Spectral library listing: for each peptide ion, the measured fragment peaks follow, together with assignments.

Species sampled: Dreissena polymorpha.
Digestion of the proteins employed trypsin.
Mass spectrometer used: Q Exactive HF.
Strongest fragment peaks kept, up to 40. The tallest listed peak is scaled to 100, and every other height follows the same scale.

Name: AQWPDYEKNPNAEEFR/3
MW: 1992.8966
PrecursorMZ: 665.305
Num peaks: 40
147.112 14
159.092 62 imm. W
166.050 14
169.133 16
170.060 18
171.114 15
175.119 32 y1
183.077 31 b2-NH3
185.092 12 int(PD-CO)
200.103 68 b2
213.087 37 int(PD)
217.082 16
228.134 16
240.134 14
242.150 15
313.150 16
322.188 22 y2
346.124 12
358.208 11
376.149 16 int(PDY)
401.227 22
505.191 19 int(PDYE)
526.264 13
603.354 17
651.306 17 y5
661.821 12
704.396 21
718.358 17
765.355 11 y6
767.893 22
777.947 15
783.419 12
784.406 11
801.441 94
804.865 16 y13^2
862.403 100 y7
916.477 29
964.474 20
976.451 44 y8
1104.541 25 y9
Confidence in the match: very strong

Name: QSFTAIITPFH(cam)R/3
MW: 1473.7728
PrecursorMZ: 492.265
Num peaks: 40
110.072 14 imm. H
120.081 100 imm. F
126.055 14
129.103 24
136.075 12
145.097 5 int(TA-CO)
147.112 6
157.133 15
159.091 6
167.092 25
171.077 13
173.092 14 int(TA)
175.119 35 y1
198.087 10 b2-H2O
199.180 11 int(II-CO)
207.113 6
215.139 11 int(IT)
227.175 6 int(II)
231.112 11 int(FT-H2O)
249.125 19 int(FT)
302.150 12
304.979 6
307.164 31 y4^2
309.168 6
352.171 10 y2-NH3
369.198 12 y2
389.182 9
428.196 5
429.180 18
499.229 15
500.220 6
516.267 23 y3
517.240 25 b5-H2O
540.280 12
596.292 5 y4-NH3
613.320 96 y4
630.324 14 b6-H2O
670.340 19
714.364 41 y5
827.452 32 y6
Confidence in the match: strong